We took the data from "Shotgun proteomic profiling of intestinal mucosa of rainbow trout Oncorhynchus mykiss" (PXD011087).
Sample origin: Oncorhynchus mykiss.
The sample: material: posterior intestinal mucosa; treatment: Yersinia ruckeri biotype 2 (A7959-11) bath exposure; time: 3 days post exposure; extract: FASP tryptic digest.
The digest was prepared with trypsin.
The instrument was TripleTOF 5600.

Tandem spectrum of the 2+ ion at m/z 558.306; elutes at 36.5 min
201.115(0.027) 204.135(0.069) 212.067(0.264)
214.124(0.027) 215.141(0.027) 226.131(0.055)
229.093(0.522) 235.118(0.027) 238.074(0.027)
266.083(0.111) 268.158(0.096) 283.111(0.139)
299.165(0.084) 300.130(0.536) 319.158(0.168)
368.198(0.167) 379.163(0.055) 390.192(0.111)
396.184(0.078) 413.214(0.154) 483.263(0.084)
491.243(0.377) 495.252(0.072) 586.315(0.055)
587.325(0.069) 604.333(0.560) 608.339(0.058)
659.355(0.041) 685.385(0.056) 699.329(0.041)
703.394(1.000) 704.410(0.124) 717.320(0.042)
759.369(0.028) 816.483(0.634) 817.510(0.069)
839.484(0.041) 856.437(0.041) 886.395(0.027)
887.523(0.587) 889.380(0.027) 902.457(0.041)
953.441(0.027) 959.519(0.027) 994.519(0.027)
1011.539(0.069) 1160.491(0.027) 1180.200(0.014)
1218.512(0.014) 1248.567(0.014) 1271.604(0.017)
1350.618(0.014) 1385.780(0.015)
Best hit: NNALVITADGK (99%)
Modified residues: none
Formula: C47H82N14O17
Share of listed intensity explained: 75%
Stretches of unproven order: G10-K11
Fragment ions: 204.135 -> y2, 212.067 -> b2-NH3, 229.093 -> b2, 300.130 -> b3, 319.158 -> y3, 390.192 -> y4, 396.184 -> b4-NH3, 413.214 -> b4, 491.243 -> y5, 495.252 -> b5-NH3, 586.315 -> y6-H2O, 604.333 -> y6, 608.339 -> b6-NH3, 685.385 -> y7-H2O, 703.394 -> y7, 816.483 -> y8, 887.523 -> y9